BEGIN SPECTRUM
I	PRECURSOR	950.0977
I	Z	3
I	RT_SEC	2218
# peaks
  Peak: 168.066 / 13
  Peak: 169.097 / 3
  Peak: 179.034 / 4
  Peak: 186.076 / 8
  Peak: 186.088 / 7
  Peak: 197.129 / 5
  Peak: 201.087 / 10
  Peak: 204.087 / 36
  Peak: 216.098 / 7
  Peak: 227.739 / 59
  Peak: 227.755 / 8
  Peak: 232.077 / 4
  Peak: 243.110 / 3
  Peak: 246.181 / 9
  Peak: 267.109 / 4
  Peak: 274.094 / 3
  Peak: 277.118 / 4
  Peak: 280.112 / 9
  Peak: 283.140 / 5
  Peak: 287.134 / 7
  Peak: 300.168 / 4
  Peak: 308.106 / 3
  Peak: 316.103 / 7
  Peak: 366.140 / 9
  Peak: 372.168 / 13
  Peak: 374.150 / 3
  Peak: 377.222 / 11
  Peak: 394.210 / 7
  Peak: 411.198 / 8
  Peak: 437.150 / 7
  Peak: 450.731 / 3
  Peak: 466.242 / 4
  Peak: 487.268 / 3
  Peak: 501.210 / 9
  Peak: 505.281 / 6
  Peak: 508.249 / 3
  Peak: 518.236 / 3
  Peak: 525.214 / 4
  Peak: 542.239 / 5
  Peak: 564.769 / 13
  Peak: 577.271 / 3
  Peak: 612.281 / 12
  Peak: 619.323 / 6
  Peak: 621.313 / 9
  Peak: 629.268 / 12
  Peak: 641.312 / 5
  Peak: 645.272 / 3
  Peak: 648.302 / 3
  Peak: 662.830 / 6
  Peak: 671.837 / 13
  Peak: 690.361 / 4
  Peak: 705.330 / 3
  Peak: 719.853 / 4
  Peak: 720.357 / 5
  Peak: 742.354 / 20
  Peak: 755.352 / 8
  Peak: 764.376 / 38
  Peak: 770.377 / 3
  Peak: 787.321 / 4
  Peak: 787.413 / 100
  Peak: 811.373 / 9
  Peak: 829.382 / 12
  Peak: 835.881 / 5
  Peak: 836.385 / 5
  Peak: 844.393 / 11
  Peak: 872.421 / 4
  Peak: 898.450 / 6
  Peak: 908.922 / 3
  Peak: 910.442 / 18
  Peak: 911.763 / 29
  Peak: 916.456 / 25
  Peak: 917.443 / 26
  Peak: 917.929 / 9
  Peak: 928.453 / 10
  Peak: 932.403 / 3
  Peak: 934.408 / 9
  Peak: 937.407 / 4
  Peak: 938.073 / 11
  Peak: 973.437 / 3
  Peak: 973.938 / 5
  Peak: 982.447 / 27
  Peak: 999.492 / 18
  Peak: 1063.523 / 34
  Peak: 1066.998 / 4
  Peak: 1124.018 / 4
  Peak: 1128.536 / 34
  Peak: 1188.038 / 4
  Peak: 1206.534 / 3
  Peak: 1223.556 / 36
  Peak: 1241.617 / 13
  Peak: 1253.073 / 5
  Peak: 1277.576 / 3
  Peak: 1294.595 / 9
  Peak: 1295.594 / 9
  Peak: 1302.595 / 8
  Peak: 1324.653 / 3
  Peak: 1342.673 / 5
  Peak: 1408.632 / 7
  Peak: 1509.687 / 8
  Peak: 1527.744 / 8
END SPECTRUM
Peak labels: 246.181 y2, 377.222 y3, 505.281 y4, 619.323 y5, 690.361 y6, 372.168 b3, 501.210 b4, 629.268 b5, 742.354 b6, 829.382 b7, 928.453 b8, 999.492 b9, 1128.536 b10, 564.769 b10++, 1241.617 b11, 621.313 b11++, 487.268 y4-H2O, 811.373 b7-H2O, 910.442 b8-H2O, 1324.653 b12-H3PO4, 662.830 b12-H3PO4++, 719.853 b13-H3PO4++, 908.922 b16-H3PO4++, 973.437 b17-H3PO4++, 374.150 NQM internal, 437.150 C[Carbamidomethyl]FE internal, 508.249 HEQL internal, 720.357 b13-H3PO4++ isotope, 973.938 b17-H3PO4++ isotope
Putative peptide: AYHEQLSVAEIT[Phospho]NAC[Carbamidomethyl]FEP[Oxidation]ANQMVK at M+2
P(correct): 0.90
Alternative assignments: none
Modified residues: phosphorylation on T12, carbamidomethylation on C15 and oxidation on P18
Formula: C119H185N32O43PS2
Theoretical neutral mass: 2845.2452 Da
Explained intensity: 26%
Measured neutral mass: 2847.271 Da (M+2 peak)
Order not fixed by the main ion series: A1-H3, T12-P18, V23-K24

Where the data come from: Digestion protease: trypsin. Fragment ions were generated by HCD.